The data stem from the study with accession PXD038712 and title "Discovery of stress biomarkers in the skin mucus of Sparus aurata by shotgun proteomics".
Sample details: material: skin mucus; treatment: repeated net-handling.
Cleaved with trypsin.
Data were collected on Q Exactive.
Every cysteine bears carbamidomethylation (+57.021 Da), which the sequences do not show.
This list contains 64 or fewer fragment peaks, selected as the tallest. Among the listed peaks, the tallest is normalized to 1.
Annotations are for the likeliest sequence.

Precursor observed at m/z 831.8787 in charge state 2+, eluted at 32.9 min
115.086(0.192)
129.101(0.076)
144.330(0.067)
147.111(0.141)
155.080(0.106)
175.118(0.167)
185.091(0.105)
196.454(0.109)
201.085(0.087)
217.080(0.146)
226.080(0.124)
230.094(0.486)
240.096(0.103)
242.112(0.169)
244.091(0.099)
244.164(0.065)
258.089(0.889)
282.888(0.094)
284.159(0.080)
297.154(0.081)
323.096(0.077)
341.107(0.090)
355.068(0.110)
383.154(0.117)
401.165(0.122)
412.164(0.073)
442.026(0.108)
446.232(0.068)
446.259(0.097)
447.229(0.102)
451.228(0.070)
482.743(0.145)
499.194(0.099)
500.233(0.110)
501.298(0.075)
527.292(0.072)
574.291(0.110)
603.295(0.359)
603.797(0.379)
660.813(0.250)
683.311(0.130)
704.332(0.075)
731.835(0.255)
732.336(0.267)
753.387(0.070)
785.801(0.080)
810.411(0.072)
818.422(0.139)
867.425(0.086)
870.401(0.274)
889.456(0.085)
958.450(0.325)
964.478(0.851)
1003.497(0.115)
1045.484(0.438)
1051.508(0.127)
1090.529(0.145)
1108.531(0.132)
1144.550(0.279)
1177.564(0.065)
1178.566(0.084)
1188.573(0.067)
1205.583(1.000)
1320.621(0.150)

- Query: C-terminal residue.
  R, arginine.

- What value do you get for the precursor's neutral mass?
  1661.743 Da = 2 × (m/z − 1.00728).

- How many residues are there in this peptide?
  It has 17 residues.

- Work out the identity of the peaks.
  y13 at 1205.583 | y10 at 964.478 | y13 2+ 13C at 603.797 | y13 2+ at 603.295 | y15 2+ 13C at 732.336 | y15 2+ at 731.835 | int(PGS) at 242.112 | y1 at 175.118 | y12-H2O at 1090.529 | y10 2+ at 482.743 | y12 at 1108.531 | y14 2+ at 683.311 | y11 at 1051.508 | int(PCPGS) at 499.194 | b2 at 201.085 | y9 at 867.425 | int(PCPG) at 412.164 | y8 at 810.411 | y5 at 527.292 | y7 at 753.387

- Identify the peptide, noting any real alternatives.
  {"EAPCPGSPGGPETGPPR": "99%"}

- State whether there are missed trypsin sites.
  No missed cleavages.